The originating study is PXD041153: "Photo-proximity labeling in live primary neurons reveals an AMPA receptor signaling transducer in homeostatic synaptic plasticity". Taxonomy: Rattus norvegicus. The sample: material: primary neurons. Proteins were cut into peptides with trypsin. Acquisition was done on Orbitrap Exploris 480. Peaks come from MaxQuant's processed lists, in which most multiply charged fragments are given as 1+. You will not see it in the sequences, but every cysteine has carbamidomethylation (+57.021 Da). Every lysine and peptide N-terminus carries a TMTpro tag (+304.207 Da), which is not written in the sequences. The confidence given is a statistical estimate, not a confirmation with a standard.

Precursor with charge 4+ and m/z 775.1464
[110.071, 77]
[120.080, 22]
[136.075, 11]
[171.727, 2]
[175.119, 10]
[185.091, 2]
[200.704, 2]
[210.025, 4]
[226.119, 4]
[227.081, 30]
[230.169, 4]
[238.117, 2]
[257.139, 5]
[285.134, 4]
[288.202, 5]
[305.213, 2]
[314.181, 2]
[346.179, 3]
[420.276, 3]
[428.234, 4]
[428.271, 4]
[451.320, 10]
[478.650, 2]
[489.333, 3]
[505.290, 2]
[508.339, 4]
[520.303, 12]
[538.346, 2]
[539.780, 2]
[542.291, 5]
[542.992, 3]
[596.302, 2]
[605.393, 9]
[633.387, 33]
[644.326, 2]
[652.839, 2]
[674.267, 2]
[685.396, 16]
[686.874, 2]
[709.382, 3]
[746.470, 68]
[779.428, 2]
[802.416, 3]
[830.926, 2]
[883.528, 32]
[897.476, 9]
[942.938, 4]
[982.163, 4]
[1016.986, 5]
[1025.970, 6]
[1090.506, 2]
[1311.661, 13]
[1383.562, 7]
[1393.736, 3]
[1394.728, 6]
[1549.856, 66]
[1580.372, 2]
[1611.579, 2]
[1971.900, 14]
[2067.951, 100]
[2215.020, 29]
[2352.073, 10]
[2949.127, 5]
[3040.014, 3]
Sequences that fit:
1. TNLLHFPSAQEEDREEPDATPQLR (prob. 90%)
Modifications: only the fixed ones
Formula: C127[13C]7H210N36[15N]2O46
Theoretical neutral mass: 3096.5437 Da
Precursor error: +4.1 ppm
Intensity explained: 65%
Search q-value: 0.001
Neutral mass: 3096.556 Da
Annotation: imm(H) at 110.07; imm(F) at 120.08; y1 at 175.12; int PS at 185.09; int PQ at 226.12; int HF-CO at 257.14; int HF at 285.13; y2 at 288.20; cleaved tag at 305.21; b2 at 520.30; a3 at 605.39; b3 at 633.39; y6 at 685.40; b4 at 746.47; b5 at 883.53; y8 at 897.48; y18-NH3²⁺ at 1025.97; y11 at 1311.66; y18 at 2067.95; y19 at 2215.02; y20 at 2352.07